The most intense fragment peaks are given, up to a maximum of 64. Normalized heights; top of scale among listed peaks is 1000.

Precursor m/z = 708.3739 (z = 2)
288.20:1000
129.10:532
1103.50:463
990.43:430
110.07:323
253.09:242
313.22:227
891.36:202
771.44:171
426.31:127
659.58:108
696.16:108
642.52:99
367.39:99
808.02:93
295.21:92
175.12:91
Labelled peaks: 175.12 -> y1, 288.20 -> y2, 891.36 -> y7, 990.43 -> y8, 1103.50 -> y9, 313.22 -> b3, 426.31 -> b4, 295.21 -> b3-H2O
Candidate sequences:
  KAIIVDDEEDIR: high, 90%
Mods: none
Formula: C60H102N16O23
Calculated monoisotopic mass: 1414.7304 Da
Mass error: +2.0 ppm
Bonds covered: 5 of 11
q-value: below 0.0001
Protein match: Putative signal transduction response regulator, receiver domain (NVIE_0132, A0A060HFD6)

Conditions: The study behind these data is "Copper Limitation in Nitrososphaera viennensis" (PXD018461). The sample originates from Nitrososphaera viennensis EN76. Conditions of this sample: strain: EN76; material: cells; treatment: copper limitation (TETA chelator); time: 13 days; extract: TRIzol protein extract. The digestion used trypsin. Mass spectrometer: Q Exactive Plus. Peaks come from MaxQuant's processed lists, in which most multiply charged fragments are given as 1+.